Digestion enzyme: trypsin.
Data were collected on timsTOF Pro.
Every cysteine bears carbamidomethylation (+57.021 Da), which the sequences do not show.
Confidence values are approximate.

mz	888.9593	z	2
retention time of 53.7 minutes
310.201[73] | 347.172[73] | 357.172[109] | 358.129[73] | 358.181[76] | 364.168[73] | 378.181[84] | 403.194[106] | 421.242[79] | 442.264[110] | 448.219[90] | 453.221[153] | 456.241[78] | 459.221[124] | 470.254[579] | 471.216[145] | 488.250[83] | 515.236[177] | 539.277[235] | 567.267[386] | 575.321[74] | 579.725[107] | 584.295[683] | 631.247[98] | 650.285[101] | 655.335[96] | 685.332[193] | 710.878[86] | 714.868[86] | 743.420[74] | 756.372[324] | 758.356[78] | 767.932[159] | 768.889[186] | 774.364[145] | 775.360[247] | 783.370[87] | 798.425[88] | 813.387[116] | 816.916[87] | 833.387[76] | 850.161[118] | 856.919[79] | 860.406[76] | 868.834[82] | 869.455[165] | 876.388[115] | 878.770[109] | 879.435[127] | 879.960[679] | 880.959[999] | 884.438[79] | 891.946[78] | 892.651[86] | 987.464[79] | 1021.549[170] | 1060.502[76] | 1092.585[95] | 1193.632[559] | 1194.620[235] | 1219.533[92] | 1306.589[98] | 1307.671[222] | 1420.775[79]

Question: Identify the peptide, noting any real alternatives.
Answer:
* QDLLNPNLLAGIHCAK: secure

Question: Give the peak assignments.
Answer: {"y(3)": 378.181, "y(4)": 515.236, "y(6)": 685.332, "y(7)": 756.372, "y(8)": 869.455, "y(11)": 1193.632, "y(12)": 1307.671, "y(13)": 1420.775, "y(13)(2+)": 710.878, "b(3)": 357.172, "b(4)": 470.254, "b(5)": 584.295, "b(9)": 1021.549, "b(10)": 1092.585, "b(4)-NH3": 453.221, "b(5)-NH3": 567.267, "precursor-H2O(2+)": 879.960, "internal-DLLN": 456.241}

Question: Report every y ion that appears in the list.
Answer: y3, y4, y6, y7, y8, y11, y12 and y13.

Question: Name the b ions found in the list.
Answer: b3, b4, b5, b9 and b10.

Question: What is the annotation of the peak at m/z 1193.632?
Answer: The ion at m/z 1193.632 is y(11), corresponding to the last 11 residues (PNLLAGIHCAK), charge 1+.